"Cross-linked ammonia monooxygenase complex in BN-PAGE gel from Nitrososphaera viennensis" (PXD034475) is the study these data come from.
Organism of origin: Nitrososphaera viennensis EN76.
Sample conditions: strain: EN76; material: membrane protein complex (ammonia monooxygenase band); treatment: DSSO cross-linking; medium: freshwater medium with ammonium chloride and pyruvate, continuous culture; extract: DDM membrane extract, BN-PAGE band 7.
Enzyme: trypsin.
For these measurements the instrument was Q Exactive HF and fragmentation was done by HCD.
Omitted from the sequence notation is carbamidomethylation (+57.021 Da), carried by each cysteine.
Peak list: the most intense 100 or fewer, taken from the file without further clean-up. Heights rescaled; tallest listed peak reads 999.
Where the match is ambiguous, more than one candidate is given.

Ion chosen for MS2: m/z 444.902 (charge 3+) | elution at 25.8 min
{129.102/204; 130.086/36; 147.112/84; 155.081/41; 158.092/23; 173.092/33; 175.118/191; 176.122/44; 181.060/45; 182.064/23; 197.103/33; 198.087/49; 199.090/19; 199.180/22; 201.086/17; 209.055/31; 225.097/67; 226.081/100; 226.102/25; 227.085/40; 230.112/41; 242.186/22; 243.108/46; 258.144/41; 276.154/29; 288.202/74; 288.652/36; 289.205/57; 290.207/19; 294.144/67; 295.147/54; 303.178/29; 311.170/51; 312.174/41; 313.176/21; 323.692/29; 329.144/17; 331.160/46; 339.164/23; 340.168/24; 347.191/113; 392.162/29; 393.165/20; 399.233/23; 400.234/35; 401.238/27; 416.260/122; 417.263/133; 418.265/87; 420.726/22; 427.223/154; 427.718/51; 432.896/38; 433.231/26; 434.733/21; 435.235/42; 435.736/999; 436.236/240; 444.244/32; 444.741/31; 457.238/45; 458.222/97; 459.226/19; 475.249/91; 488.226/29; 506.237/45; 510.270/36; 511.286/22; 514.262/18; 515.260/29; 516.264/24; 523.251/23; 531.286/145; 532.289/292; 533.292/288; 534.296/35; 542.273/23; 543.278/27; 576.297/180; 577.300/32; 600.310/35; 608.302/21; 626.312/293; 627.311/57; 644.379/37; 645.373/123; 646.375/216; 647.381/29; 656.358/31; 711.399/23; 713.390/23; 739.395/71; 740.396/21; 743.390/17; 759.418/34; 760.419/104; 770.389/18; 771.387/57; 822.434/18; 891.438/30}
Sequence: EAIKSDITQAEK [0.99]
Modified residues: none; Formula: C56H97N15O22; Calculated mass: 1331.6933 Da; Backbone bonds with an ion: 8 of 11; Protein: Uncharacterized protein (NVIE_016730, A0A060HR06); Location: 287-298; Species: Nitrososphaera viennensis; Precursor neutral mass: 1331.684 Da; Residues the ladder does not order: E1-A2, S5-I7
Assignments:
m/z 626.312: b6-18
m/z 129.102: y1-18
m/z 576.297: y5
m/z 347.191: y3
m/z 458.222: y4-17
m/z 475.249: y4
m/z 147.112: y1
m/z 739.395: b7-18
m/z 627.311: b6-18 M+1
m/z 331.160: int. KSD
m/z 457.238: y4-18
m/z 258.144: y2-18
m/z 510.270: y9^2
m/z 130.086: y1-17
m/z 288.652: y5^2
m/z 173.092: a2
m/z 577.300: y5 M+1
m/z 444.244: int. IKSD
m/z 891.438: y8
m/z 276.154: y2
m/z 511.286: b5-18
m/z 420.726: b8-18^2
m/z 740.396: b7-18 M+1
m/z 459.226: y4-17 M+1
m/z 201.086: b2
m/z 329.144: int. QAE